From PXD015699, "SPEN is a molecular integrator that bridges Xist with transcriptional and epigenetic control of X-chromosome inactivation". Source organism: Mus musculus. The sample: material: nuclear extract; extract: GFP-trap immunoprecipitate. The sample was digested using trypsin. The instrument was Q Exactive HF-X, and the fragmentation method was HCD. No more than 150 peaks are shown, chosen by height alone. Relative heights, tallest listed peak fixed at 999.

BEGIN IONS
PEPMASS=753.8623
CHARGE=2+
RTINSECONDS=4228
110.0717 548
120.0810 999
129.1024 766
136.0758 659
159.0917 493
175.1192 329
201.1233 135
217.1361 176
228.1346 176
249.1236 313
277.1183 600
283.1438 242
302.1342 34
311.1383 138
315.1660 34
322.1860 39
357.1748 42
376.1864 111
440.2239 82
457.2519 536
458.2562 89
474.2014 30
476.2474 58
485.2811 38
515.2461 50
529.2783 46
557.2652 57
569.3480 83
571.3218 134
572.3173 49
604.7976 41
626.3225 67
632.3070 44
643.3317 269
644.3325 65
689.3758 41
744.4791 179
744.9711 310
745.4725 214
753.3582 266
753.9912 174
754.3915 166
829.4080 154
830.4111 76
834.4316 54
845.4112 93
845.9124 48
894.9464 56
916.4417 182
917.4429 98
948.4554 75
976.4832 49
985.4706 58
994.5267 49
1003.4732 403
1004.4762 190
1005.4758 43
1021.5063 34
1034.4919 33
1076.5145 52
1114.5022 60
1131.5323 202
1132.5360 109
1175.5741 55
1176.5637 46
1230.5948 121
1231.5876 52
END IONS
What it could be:
1. FEVQSSWWPNAR, almost certain, 99%
Modifications: none
Monoisotopic mass: 1505.7052 Da
Error: +3.2 ppm
Cleavages seen: 8 of 11
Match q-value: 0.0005
Residues the ladder does not order: F1-E2, P9-A11
Explained peaks: imm. F at 120.0810 | b2 at 277.1183 | y4 at 457.2519 | imm. W at 159.0917 | y8 at 1003.4732 | y1 at 175.1192 | a2 at 249.1236 | y5 at 643.3317 | y9 at 1131.5323 | y8 M+1 at 1004.4762 | y7 at 916.4417 | internal VQ at 228.1346 | y6 at 829.4080 | y10 at 1230.5948 | b3 at 376.1864 | y9 M+1 at 1132.5360 | y7 M+1 at 917.4429 | y4 M+1 at 458.2562 | y4-NH3 at 440.2239 | y6 M+1 at 830.4111 | y5 M+1 at 644.3325 | y9-NH3 at 1114.5022 | y8-H2O at 985.4706 | y9-H2O^2 at 557.2652 | y10 M+1 at 1231.5876 | y8 M+2 at 1005.4758 | internal EVQ at 357.1748 | internal VQS at 315.1660